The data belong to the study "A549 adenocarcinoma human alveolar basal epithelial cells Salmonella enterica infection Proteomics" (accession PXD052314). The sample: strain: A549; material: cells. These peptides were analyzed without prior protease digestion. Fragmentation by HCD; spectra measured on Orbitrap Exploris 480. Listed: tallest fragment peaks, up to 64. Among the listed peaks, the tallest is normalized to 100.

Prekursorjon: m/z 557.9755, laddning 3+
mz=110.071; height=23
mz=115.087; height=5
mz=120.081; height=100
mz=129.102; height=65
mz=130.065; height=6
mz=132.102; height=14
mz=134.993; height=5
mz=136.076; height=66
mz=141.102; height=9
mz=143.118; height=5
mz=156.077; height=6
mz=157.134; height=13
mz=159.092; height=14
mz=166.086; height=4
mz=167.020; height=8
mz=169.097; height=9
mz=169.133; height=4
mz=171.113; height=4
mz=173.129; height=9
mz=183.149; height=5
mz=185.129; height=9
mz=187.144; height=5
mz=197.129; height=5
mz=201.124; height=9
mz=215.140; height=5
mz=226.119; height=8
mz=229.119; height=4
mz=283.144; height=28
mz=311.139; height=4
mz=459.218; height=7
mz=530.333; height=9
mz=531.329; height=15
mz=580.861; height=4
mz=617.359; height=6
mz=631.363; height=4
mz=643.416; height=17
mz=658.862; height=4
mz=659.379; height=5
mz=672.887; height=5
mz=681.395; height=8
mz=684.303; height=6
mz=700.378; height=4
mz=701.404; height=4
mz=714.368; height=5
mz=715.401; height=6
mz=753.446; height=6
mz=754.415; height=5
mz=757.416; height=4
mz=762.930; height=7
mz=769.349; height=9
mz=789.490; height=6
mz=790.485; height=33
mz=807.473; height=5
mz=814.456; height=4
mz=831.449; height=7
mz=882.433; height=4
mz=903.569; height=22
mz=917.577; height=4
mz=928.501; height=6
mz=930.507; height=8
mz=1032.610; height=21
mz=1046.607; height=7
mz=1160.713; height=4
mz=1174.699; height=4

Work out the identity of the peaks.
m/z 132.102: y1
m/z 530.333: y4
m/z 643.416: y5
m/z 790.485: y6
m/z 903.569: y7
m/z 1032.610: y8
m/z 1160.713: y9
m/z 580.861: y9^2
m/z 681.395: y11^2
m/z 762.930: y12^2
m/z 311.139: b2
m/z 769.349: b6
m/z 882.433: b7
m/z 714.368: b11^2
m/z 672.887: y11-17^2
m/z 754.415: y12-17^2
m/z 283.144: a2
m/z 459.218: SNKE internal
m/z 120.081: imm. F
m/z 136.076: imm. Y

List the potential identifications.
FYSNKEIFLRELI, firm, 99%